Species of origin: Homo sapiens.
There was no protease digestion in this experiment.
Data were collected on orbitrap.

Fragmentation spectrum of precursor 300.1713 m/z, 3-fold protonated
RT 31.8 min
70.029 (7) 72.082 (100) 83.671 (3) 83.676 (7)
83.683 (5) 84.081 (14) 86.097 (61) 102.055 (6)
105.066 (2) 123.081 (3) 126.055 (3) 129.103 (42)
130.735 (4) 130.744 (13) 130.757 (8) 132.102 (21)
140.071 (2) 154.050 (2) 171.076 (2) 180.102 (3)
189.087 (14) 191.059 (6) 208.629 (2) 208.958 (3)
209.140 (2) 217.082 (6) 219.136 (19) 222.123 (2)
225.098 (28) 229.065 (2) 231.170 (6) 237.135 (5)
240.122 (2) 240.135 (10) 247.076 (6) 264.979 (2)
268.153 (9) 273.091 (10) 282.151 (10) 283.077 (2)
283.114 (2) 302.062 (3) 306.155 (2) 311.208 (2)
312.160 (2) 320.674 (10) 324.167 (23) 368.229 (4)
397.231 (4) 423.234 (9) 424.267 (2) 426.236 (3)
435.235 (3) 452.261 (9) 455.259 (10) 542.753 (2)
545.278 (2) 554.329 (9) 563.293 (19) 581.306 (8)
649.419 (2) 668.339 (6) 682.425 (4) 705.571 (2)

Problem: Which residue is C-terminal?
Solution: L/I = leucine or isoleucine.

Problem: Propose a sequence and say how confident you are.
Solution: SEKVSHVL (99%)

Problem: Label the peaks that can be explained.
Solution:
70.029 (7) [n/a] 72.082 (100) [imm. V] 83.671 (3) [n/a] 83.676 (7) [n/a]
83.683 (5) [n/a] 84.081 (14) [imm. K-NH3] 86.097 (61) [imm. L/I] 102.055 (6) [imm. E]
105.066 (2) [n/a] 123.081 (3) [n/a] 126.055 (3) [n/a] 129.103 (42) [n/a]
130.735 (4) [n/a] 130.744 (13) [n/a] 130.757 (8) [n/a] 132.102 (21) [y1]
140.071 (2) [n/a] 154.050 (2) [n/a] 171.076 (2) [n/a] 180.102 (3) [n/a]
189.087 (14) [a2] 191.059 (6) [n/a] 208.629 (2) [n/a] 208.958 (3) [n/a]
209.140 (2) [internal HV-CO] 217.082 (6) [b2] 219.136 (19) [n/a] 222.123 (2) [n/a]
225.098 (28) [internal SH] 229.065 (2) [n/a] 231.170 (6) [y2] 237.135 (5) [internal HV]
240.122 (2) [n/a] 240.135 (10) [n/a] 247.076 (6) [n/a] 264.979 (2) [n/a]
268.153 (9) [n/a] 273.091 (10) [n/a] 282.151 (10) [n/a] 283.077 (2) [n/a]
283.114 (2) [n/a] 302.062 (3) [n/a] 306.155 (2) [internal VSH-H2O] 311.208 (2) [n/a]
312.160 (2) [n/a] 320.674 (10) [n/a] 324.167 (23) [internal VSH] 368.229 (4) [y3]
397.231 (4) [y7-H2O++] 423.234 (9) [internal VSHV] 424.267 (2) [n/a] 426.236 (3) [b4-H2O]
435.235 (3) [n/a] 452.261 (9) [internal KVSH] 455.259 (10) [y4] 542.753 (2) [n/a]
545.278 (2) [n/a] 554.329 (9) [y5] 563.293 (19) [n/a] 581.306 (8) [n/a]
649.419 (2) [n/a] 668.339 (6) [b6] 682.425 (4) [y6] 705.571 (2) [n/a]

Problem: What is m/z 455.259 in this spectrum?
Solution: Ion: y4. m/z: 455.259. Corresponds to the last 4 residues (SHVL), charge 1+.

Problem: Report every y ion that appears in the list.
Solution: y1, y2, y3, y4, y5 and y6.

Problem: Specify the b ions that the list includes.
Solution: b2 and b6.

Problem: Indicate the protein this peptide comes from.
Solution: Talin-1 (TLN1, Q9Y490), residues 1958 to 1965.